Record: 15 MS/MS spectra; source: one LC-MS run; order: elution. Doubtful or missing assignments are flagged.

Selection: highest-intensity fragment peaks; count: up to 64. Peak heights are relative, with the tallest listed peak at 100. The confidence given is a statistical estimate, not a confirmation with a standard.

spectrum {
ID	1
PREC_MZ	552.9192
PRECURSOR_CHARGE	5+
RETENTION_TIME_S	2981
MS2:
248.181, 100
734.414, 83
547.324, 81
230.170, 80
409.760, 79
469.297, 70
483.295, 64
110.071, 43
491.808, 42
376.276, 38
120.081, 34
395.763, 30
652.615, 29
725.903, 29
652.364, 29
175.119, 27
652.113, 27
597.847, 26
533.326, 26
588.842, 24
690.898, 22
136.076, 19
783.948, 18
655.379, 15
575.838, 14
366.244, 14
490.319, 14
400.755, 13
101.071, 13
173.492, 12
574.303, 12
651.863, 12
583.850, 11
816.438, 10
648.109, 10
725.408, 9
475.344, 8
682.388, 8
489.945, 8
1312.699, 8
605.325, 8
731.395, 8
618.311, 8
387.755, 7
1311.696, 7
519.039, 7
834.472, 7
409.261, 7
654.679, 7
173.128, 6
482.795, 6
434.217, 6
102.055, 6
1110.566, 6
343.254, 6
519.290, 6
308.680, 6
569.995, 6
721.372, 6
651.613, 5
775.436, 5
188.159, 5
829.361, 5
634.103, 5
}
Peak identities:
- y1 +K(tmt), 376.276
- y2 +N, 490.319
- y8(2+), 655.379
- y10(2+) +SA, 734.414
- y10(3+), 489.945
- y11(2+) +V, 783.948
- y12(2+) +T, 834.472
- b3(2+) +(tmt)-K(tmt)GS, 366.244
- b4(2+) +S, 409.760
- b5(2+) +F, 483.295
- b6(2+) +Q, 547.324
- b7(2+) +T, 597.847
- b9(2+) +VS, 690.898
- y10-H2O(2+), 725.408
- y10-NH3(2+), 725.903
- y11-NH3(2+), 775.436
- b4-H2O(2+), 400.755
- b7-H2O(2+), 588.842
- b9-NH3(2+), 682.388
- imm(Q), 101.071
- imm(E), 102.055
- imm(H), 110.071
- imm(F), 120.081
- cleaved tag, 230.170
Sequence: (tmt)-K(tmt)GSSFQTVSALH(cam)RENLNK(tmt) (confidence 65%) or anything else (confidence 35%)

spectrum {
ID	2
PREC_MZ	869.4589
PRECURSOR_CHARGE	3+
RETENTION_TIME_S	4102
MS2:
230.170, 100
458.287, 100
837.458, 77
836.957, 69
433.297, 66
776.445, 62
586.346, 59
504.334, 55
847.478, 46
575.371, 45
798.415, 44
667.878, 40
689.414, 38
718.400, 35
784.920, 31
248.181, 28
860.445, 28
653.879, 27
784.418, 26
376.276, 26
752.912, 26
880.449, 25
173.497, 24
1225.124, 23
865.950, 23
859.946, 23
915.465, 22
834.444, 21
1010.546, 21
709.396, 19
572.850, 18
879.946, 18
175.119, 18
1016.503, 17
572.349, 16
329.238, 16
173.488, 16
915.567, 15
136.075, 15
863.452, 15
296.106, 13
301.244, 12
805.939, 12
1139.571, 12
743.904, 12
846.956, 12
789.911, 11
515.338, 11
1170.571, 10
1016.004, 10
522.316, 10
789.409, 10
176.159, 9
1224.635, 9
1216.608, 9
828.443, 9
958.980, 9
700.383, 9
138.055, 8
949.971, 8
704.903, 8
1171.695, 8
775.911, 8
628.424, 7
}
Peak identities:
- y1 +K(tmt), 376.276
- y2 +G, 433.297
- y3 +A, 504.334
- y4 +A, 575.371
- y5 +N, 689.414
- y6 +S, 776.445
- y7 +A, 847.478
- y8 +Y, 1010.546
- y9 +C(cam), 1170.571
- b1 +(tmt)-V, 329.238
- b5, 915.567
- b5(2+), 458.287
- b7(2+) +AG, 522.316
- b8(2+) +Q, 586.346
- b9(2+) +Y, 667.878
- b10(2+) +T, 718.400
- b11(2+) +C(cam), 798.415
- b12(2+) +Y, 879.946
- b13(2+) +A, 915.465
- b14(2+) +S, 958.980
- b15(2+) +N, 1016.004
- b10-H2O(2+), 709.396
- b11-H2O(2+), 789.409
- b14-H2O(2+), 949.971
- a1, 301.244
- parent-NH3(3+), 863.452
- imm(Y), 136.075
- cleaved tag, 230.170
- b11-H2O(2+) iso1, 789.911
- b12(2+) iso1, 880.449
- b15(2+) iso1, 1016.503
Sequence: (tmt)-VGK(tmt)GDAGQYTC(cam)YASNAAGK(tmt) isolated at M+1 (confidence 99%)
Intensity explained: 60%

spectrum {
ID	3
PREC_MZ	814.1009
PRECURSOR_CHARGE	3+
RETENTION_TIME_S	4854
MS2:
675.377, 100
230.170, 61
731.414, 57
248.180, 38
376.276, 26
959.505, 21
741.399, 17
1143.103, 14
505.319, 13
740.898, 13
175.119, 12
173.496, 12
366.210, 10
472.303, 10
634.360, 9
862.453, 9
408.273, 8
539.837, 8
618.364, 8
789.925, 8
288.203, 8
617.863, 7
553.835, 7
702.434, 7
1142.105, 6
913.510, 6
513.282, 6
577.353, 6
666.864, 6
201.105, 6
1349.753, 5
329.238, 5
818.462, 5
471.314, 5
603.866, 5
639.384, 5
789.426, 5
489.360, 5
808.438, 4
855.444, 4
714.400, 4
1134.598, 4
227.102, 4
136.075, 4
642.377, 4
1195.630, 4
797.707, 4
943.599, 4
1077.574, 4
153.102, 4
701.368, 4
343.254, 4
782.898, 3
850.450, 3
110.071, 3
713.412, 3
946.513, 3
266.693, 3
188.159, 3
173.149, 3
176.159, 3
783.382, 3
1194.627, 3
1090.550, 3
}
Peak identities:
- y1 +K(tmt), 376.276
- y2 +E, 505.319
- y3 +E, 634.360
- y4 +P, 731.414
- y4(2+), 366.210
- y5 +M, 862.453
- y6 +P, 959.505
- y7 +M, 1090.550
- b1 +(tmt)-V, 329.238
- b3(2+) +K(tmt)E, 408.273
- b4 +Q, 943.599
- b4(2+), 472.303
- b5(2+) +Y, 553.835
- b6(2+) +Q, 617.863
- b7 +D, 1349.753
- b7(2+), 675.377
- b8(2+) +M, 740.898
- b9(2+) +P, 789.426
- b7-NH3(2+), 666.864
- internal PE, 227.102
- imm(Y), 136.075
- cleaved tag, 230.170
- b6(2+) iso1, 618.364
- b8(2+) iso1, 741.399
- b9(2+) iso1, 789.925
Sequence: (tmt)-VK(tmt)EQYQDMPMPEEK(tmt) isolated at M+1 (confidence 99%)
Intensity explained: 65%

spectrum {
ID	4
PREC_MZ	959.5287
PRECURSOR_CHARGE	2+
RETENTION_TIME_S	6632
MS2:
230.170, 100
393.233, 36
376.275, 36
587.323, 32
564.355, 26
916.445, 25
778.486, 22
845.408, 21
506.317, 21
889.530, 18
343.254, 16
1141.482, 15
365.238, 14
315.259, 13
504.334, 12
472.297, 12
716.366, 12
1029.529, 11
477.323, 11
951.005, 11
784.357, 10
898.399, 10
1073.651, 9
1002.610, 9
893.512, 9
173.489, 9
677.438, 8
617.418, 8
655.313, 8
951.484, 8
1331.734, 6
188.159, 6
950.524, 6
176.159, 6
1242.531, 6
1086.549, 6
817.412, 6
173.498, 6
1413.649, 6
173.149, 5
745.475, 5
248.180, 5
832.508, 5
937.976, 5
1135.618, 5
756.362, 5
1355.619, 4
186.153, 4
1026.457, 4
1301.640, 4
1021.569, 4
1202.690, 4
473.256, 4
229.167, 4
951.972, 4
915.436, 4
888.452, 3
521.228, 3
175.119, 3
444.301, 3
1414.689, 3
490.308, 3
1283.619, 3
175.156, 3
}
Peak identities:
- y1 +K(tmt), 376.275
- y2 +Q, 504.334
- y3 +L, 617.418
- y4 +Q, 745.475
- y5 +S, 832.508
- y6 +G, 889.530
- y7 +L, 1002.610
- y8 +A, 1073.651
- y9 +Q(deam), 1202.690
- y10 +E, 1331.734
- b1 +(tmt)-I, 343.254
- b2 +E, 472.297
- b3 +D, 587.323
- b4 +E, 716.366
- b5 +Q(deam), 845.408
- b6 +A, 916.445
- b7 +L, 1029.529
- b8 +G, 1086.549
- b10 +SQ, 1301.640
- b10-H2O, 1283.619
- a1, 315.259
- a2, 444.301
- a5, 817.412
- a6, 888.452
- parent-H2O(2+), 950.524
- cleaved tag, 230.170
Sequence: (tmt)-IEDEQ(deam)ALGSQLQK(tmt) (confidence 99%)
Intensity explained: 55%

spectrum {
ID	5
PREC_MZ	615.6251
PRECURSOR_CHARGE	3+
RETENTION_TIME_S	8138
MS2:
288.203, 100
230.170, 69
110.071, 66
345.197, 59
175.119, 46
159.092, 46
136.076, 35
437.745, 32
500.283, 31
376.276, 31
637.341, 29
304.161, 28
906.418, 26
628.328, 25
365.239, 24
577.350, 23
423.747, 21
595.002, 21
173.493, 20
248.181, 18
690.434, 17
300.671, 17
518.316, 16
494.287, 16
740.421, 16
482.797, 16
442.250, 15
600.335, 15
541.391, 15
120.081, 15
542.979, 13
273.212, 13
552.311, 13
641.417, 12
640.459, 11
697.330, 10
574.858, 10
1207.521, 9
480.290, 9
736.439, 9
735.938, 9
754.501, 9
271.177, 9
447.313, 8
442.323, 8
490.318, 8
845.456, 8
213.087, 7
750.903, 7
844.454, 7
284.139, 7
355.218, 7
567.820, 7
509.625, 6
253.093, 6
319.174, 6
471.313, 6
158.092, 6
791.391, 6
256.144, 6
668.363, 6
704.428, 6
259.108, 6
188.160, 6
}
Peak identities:
- y1 +R, 175.119
- y2 +L, 288.203
- y4 +PD, 500.283
- y5 +H, 637.341
- y5(2+), 319.174
- b1 +(tmt)-D, 345.197
- b2 +P, 442.250
- b3 +W, 628.328
- b4 +Y, 791.391
- b5 +D, 906.418
- b7 +WD, 1207.521
- y1-NH3, 158.092
- y2-NH3, 271.177
- a3, 600.335
- internal PD, 213.087
- internal DH, 253.093
- internal PW-CO, 256.144
- internal PW, 284.139
- imm(H), 110.071
- imm(Y), 136.076
- imm(W), 159.092
- cleaved tag, 230.170
Sequence: (tmt)-DPWYDWDHPDLR isolated at M+1 (confidence 99%)
Intensity explained: 53%

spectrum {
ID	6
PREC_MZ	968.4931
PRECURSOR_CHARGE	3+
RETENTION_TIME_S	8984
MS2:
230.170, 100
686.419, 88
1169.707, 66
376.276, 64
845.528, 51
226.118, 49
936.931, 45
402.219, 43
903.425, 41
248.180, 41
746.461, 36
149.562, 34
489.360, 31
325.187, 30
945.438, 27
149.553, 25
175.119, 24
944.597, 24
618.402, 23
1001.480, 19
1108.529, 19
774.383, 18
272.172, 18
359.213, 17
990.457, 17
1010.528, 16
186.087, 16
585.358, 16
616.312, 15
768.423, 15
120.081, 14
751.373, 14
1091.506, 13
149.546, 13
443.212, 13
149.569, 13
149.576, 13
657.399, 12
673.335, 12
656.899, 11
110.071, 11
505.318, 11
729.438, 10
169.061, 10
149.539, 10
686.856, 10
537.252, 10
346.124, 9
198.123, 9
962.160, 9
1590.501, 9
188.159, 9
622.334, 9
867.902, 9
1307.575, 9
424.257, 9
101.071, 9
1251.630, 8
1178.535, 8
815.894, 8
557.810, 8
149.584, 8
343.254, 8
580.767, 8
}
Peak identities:
- y1 +K(tmt), 376.276
- y2 +L, 489.360
- y3 +E, 618.402
- y4 +Q, 746.461
- y5 +V, 845.528
- y6 +V, 944.597
- y8 +PQ, 1169.707
- y8(2+), 585.358
- b1 +(tmt)-E, 359.213
- b3 +QE, 616.312
- b4 +G, 673.335
- b5 +T, 774.383
- b6 +E, 903.425
- b7 +S, 990.457
- b8 +T, 1091.506
- b9 +S, 1178.535
- b10 +E, 1307.575
- y4-NH3, 729.438
- internal PQV, 325.187
- internal SEE, 346.124
- internal PQVV, 424.257
- imm(Q), 101.071
- cleaved tag, 230.170
Sequence: (tmt)-EQEGTESTSEEGQLPQVVQELK(tmt) (confidence 90%)
Intensity explained: 46%

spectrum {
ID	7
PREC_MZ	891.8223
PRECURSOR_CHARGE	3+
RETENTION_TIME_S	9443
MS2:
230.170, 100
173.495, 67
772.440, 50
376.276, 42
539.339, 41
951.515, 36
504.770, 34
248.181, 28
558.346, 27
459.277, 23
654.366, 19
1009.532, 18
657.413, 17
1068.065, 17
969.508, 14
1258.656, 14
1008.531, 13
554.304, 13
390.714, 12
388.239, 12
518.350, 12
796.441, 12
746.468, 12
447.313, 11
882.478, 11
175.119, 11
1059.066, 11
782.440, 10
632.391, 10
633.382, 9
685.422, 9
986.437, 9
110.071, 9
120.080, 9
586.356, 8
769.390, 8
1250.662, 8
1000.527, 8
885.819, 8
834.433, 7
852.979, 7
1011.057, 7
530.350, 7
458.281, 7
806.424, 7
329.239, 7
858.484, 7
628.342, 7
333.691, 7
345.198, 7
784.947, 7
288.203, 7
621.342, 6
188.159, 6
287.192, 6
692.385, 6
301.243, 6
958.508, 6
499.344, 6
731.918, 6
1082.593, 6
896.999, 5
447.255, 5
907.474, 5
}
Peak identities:
- y1 +K(tmt), 376.276
- y2 +Y, 539.339
- y3 +D, 654.366
- y4 +D, 769.390
- y5 +L, 882.478
- y6 +S, 969.508
- y7 +L, 1082.593
- y9(2+) +K(tmt)E, 784.947
- y10(2+) +F, 858.484
- y12(2+) +GE, 951.515
- b1 +(tmt)-G, 287.192
- b2 +T, 388.239
- b3 +A, 459.277
- b4 +V, 558.346
- b5 +V, 657.413
- b6 +N(deam), 772.440
- b8 +GE, 958.508
- b10(2+) +FK(tmt), 731.918
- b11(2+) +E, 796.441
- b12(2+) +L, 852.979
- b16(2+), 1068.065
- b16-H2O(2+), 1059.066
- a4, 530.350
- parent-H2O(3+), 885.819
- imm(F), 120.080
- cleaved tag, 230.170
Sequence: (tmt)-GTAVVN(deam)GEFK(tmt)ELSLDDYK(tmt) (confidence 99%)
Intensity explained: 54%

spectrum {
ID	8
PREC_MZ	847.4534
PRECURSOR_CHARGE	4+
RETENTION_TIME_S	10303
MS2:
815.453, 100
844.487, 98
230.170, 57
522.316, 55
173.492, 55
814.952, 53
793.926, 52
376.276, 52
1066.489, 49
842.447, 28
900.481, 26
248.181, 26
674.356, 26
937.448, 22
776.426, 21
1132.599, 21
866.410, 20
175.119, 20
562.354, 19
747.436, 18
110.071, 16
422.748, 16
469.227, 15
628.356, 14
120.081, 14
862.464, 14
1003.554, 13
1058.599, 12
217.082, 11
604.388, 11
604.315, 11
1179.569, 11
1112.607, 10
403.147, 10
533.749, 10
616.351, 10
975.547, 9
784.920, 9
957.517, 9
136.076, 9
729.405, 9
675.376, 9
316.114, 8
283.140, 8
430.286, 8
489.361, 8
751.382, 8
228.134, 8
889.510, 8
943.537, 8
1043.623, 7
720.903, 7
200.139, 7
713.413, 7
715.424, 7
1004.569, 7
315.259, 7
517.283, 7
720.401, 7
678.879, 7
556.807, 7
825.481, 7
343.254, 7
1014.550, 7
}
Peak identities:
- y1 +R, 175.119
- y6, 675.376
- y7 +T, 776.426
- y8 +I, 889.510
- y9 +N, 1003.554
- y10 +E, 1132.599
- b1 +(tmt)-I, 343.254
- b5, 1043.623
- b5(2+), 522.316
- b7(2+) +PD, 628.356
- b8(2+) +T, 678.879
- b9(2+) +T, 729.405
- b10(2+) +E, 793.926
- b12(2+) +VN, 900.481
- y15-H2O(2+), 842.447
- b9-H2O(2+), 720.401
- b10-H2O(2+), 784.920
- a1, 315.259
- cleaved tag, 230.170
- b9-H2O(2+) iso1, 720.903
Sequence: (tmt)-IK(tmt)NNDPDTTEVNLN(deam)NIENITSQTLAR (confidence 50%) or (tmt)-IK(tmt)NNDPDTTEVNLNN(deam)IENITSQTLAR (confidence 30%) or (tmt)-IK(tmt)NNDPDTTEVNLNNIENITSQTLAR isolated at M+1 (confidence 10%)

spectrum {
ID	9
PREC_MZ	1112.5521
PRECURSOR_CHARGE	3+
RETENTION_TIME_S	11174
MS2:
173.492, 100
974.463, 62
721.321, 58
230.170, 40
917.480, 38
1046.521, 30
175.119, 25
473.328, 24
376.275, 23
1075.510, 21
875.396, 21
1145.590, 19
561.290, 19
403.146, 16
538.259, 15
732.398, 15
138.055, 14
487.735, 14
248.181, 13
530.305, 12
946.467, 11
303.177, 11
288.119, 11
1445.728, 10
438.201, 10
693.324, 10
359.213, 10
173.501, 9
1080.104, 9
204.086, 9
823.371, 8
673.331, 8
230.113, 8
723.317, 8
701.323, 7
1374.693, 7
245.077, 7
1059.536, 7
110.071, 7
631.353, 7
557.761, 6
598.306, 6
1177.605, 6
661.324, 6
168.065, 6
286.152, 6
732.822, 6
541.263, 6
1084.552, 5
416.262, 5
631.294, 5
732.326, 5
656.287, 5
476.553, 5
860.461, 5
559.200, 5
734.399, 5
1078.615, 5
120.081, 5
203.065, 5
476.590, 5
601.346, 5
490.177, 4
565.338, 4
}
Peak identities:
- y1 +R, 175.119
- y2 +Q, 303.177
- y3 +L, 416.262
- y4 +N, 530.305
- y5 +T, 631.353
- y6 +T, 732.398
- y7 +Q, 860.461
- y8 +G, 917.480
- y9 +E, 1046.521
- y10 +V, 1145.590
- y12 +TQ, 1374.693
- y13 +A, 1445.728
- b1 +(tmt)-E, 359.213
- b3 +AM, 561.290
- b4 +C(cam), 721.321
- b6 +PG, 875.396
- b7 +V, 974.463
- b8 +T, 1075.510
- y2-NH3, 286.152
- a4, 693.324
- a7, 946.467
- internal DS, 203.065
- internal TQ, 230.113
- internal ED, 245.077
- internal TGE, 288.119
- internal TGED, 403.146
- internal PGVTGE, 541.263
- cleaved tag, 230.170
Sequence: (tmt)-EAMC(cam)PGVTGEDSSLLLATQVEGQTTNLQR isolated at M+1 (confidence 99%)
Intensity explained: 56%

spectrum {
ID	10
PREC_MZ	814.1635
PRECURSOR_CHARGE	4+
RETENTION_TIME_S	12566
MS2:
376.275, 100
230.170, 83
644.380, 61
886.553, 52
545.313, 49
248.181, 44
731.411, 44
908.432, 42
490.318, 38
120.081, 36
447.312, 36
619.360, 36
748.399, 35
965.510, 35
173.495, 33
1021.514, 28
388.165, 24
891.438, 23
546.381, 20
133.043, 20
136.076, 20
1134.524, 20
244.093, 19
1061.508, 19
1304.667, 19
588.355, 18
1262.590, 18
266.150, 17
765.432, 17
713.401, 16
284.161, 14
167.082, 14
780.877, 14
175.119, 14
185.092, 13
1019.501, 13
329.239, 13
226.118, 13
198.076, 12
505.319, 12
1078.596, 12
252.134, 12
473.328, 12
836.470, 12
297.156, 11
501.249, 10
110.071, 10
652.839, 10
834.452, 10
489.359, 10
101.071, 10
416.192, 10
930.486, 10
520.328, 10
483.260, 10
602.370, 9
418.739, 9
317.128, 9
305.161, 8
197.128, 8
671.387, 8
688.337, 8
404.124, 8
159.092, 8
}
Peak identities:
- y1 +K(tmt), 376.275
- y2 +N, 490.318
- y3 +E, 619.360
- y4 +E, 748.399
- y5 +C(cam), 908.432
- y6 +L, 1021.514
- y9 +PSV, 1304.667
- y9(2+), 652.839
- b1 +(tmt)-V, 329.239
- b3 +TD, 545.313
- b4 +V, 644.380
- b5 +S, 731.411
- b6 +C(cam), 891.438
- b7 +Q, 1019.501
- b8 +D, 1134.524
- b9 +Q, 1262.590
- y15-H2O(2+), 930.486
- b5-H2O, 713.401
- internal PS-H2O, 167.082
- internal PS, 185.092
- internal QD, 244.093
- internal PSV-H2O, 266.150
- internal PSV, 284.161
- internal C(cam)QD, 404.124
- imm(Q), 101.071
- imm(F), 120.081
- imm(C(cam)), 133.043
- cleaved tag, 230.170
Sequence: (tmt)-VTDVSC(cam)QDQIQGAGFLPSVLC(cam)EENK(tmt) isolated at M+1 (confidence 99%)
Intensity explained: 58%

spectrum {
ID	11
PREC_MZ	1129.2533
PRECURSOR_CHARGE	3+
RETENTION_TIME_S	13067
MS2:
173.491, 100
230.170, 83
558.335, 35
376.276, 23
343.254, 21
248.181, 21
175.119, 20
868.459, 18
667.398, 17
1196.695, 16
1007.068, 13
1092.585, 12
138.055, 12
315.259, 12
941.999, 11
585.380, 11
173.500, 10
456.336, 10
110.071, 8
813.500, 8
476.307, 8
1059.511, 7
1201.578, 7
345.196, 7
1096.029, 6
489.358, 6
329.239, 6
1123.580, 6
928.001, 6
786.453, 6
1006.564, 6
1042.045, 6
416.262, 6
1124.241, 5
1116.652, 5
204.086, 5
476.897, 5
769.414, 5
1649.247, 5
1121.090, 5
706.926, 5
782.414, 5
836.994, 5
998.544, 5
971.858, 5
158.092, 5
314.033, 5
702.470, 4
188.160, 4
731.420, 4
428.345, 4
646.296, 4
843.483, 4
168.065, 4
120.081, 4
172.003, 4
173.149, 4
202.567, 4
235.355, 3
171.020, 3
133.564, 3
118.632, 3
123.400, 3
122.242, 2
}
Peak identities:
- y1 +R, 175.119
- y4 +GLA, 416.262
- y6 +AA, 558.335
- y8 +LD, 786.453
- y12, 1196.695
- y17(2+), 1006.564
- y19(2+) +GD, 1092.585
- b1 +(tmt)-L, 343.254
- b2 +L, 456.336
- b3 +E, 585.380
- b8, 1201.578
- b14(2+), 1059.511
- y1-NH3, 158.092
- y8-NH3, 769.414
- a1, 315.259
- a2, 428.345
- cleaved tag, 230.170
- y17(2+) iso1, 1007.068
Sequence: (tmt)-LLEQEDEDGDEEEK(tmt)APVTLLDAAGLAR isolated at M+1 (confidence 90%)
Intensity explained: 41%

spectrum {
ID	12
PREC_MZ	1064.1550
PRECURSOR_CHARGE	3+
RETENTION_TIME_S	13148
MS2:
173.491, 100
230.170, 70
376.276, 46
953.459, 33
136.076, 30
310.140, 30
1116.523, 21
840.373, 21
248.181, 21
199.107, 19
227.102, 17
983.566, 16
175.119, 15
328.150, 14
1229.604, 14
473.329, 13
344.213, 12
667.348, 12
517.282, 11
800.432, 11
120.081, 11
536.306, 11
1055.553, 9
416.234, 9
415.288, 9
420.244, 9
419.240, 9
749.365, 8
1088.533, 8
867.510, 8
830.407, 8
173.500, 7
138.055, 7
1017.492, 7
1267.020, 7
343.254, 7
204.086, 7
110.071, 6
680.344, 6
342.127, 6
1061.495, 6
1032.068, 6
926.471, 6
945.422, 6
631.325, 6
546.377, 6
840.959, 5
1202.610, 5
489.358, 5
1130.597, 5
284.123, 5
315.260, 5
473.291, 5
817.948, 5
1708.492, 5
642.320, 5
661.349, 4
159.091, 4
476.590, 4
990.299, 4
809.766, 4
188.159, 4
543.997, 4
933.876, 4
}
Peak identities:
- y1 +K(tmt), 376.276
- y2 +C(cam), 536.306
- y3 +M, 667.348
- y4 +Y, 830.407
- b2 +(tmt)-GE, 416.234
- b3 +T, 517.282
- b4 +Y, 680.344
- b5 +C(cam), 840.373
- b6 +L, 953.459
- b7 +Y, 1116.523
- b8 +L, 1229.604
- a7, 1088.533
- internal PET-H2O, 310.140
- internal PET, 328.150
- internal PED, 342.127
- imm(F), 120.081
- imm(Y), 136.076
- cleaved tag, 230.170
Sequence: (tmt)-GETYC(cam)LYLPETFPEDEGEYMC(cam)K(tmt) isolated at M+1 (confidence 99%)
Intensity explained: 45%

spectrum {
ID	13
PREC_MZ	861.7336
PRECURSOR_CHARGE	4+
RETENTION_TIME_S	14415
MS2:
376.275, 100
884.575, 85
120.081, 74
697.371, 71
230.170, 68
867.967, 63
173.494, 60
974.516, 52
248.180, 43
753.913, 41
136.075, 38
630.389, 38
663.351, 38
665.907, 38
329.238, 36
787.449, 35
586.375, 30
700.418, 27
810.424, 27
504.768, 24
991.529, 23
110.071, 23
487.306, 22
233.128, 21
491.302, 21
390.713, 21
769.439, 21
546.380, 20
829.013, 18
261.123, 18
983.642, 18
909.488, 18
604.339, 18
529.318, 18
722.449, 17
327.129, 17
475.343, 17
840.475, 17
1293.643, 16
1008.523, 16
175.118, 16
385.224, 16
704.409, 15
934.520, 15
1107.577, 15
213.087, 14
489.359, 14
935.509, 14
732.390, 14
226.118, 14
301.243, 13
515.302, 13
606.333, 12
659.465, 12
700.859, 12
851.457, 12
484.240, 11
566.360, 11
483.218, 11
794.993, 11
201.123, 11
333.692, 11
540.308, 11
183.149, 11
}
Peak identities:
- y1 +K(tmt), 376.275
- y2 +V, 475.343
- y3 +A, 546.380
- y4 +L, 659.465
- y6 +PQ, 884.575
- y7 +V, 983.642
- b1 +(tmt)-V, 329.238
- b3 +SA, 487.306
- b4 +V, 586.375
- b5 +N, 700.418
- b6 +S, 787.449
- b7 +F, 934.520
- b6-H2O, 769.439
- b8-NH3, 974.516
- a1, 301.243
- imm(H), 110.071
- imm(F), 120.081
- imm(Y), 136.075
- cleaved tag, 230.170
Sequence: (tmt)-VSAVNSFGQSPYLEFPGTVHLVPQLAVK(tmt) isolated at M+1 (confidence 90%)
Intensity explained: 42%

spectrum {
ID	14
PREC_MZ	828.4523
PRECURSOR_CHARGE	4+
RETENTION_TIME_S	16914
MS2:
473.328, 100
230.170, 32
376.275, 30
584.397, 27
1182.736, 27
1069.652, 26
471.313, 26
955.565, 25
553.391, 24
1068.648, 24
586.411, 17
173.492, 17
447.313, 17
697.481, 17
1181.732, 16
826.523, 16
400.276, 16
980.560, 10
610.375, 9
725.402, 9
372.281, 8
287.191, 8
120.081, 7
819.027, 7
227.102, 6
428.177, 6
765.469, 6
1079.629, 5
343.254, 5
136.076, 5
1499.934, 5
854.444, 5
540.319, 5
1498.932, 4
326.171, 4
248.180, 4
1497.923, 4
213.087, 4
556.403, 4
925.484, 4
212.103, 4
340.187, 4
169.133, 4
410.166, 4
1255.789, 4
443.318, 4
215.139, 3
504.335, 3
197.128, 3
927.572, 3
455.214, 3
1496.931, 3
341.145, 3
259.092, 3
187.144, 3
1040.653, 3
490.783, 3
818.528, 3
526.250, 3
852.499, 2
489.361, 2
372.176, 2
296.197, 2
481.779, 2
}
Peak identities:
- y1 +K(tmt), 376.275
- y2 +A, 447.313
- y3 +Y, 610.375
- y4 +D, 725.402
- y5 +E, 854.444
- y6 +A, 925.484
- b1 +(tmt)-L, 343.254
- b3 +PI, 553.391
- b5 +PD, 765.469
- b6 +S, 852.499
- b7 +Q, 980.560
- b8 +V, 1079.629
- imm(Y), 136.076
- cleaved tag, 230.170
Sequence: (tmt)-LPIPDSQVITINPELPVEEAAEDYAK(tmt) isolated at M+1 (confidence 90%)
Intensity explained: 25% | Species: Sus scrofa

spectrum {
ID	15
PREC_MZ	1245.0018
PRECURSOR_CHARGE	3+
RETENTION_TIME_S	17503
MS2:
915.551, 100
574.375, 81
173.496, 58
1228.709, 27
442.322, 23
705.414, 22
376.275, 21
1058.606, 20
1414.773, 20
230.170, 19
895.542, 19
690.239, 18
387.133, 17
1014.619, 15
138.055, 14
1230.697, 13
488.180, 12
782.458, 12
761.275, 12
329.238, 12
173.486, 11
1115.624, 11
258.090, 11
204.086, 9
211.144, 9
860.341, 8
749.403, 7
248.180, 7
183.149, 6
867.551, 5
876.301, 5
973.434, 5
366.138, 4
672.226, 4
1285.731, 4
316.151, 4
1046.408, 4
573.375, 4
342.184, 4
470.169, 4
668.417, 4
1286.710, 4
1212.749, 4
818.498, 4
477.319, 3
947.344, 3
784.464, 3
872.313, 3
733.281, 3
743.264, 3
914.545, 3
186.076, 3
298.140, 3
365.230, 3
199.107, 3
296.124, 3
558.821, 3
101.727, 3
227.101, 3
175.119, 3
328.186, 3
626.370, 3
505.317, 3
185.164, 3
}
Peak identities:
- y1 +K(tmt), 376.275
- y2 +T, 477.319
- y3 +P, 574.375
- y4 +M, 705.414
- y5 +L, 818.498
- y6 +P, 915.551
- y7 +V, 1014.619
- y9 +SE, 1230.697
- b1 +(tmt)-V, 329.238
- b2 +L, 442.322
- b4 +PE, 668.417
- b5 +N, 782.458
- b6 +I, 895.542
- b7 +Y, 1058.606
- b8 +G, 1115.624
- b9 +I, 1228.709
- b10 +G, 1285.731
- b11 +E, 1414.773
- a6, 867.551
- internal LP-CO, 183.149
- internal PT, 199.107
- internal LP, 211.144
- internal PE, 227.101
- internal PC(cam), 258.090
- internal SEV-H2O, 298.140
- internal SEV, 316.151
- internal PLM, 342.184
- internal EPC(cam), 387.133
- internal PC(cam)ET, 488.180
- internal PC(cam)ETSD, 690.239
- cleaved tag, 230.170
Sequence: (tmt)-VLPENIYGIGEPC(cam)ETSDAVLISEVPLMPTK(tmt) isolated at M+3 (confidence 99%)
Intensity explained: 72% | Species: Sus scrofa

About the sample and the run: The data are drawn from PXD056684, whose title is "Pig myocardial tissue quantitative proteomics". This one is from Sus scrofa domesticus. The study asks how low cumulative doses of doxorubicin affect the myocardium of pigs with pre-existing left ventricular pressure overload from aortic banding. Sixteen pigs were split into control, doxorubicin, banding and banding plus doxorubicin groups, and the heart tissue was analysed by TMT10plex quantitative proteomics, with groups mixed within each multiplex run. Conditions of this sample: strain: Large White; material: myocardial tissue. enzyme=trypsin. How were the spectra acquired? On Orbitrap Fusion, using HCD.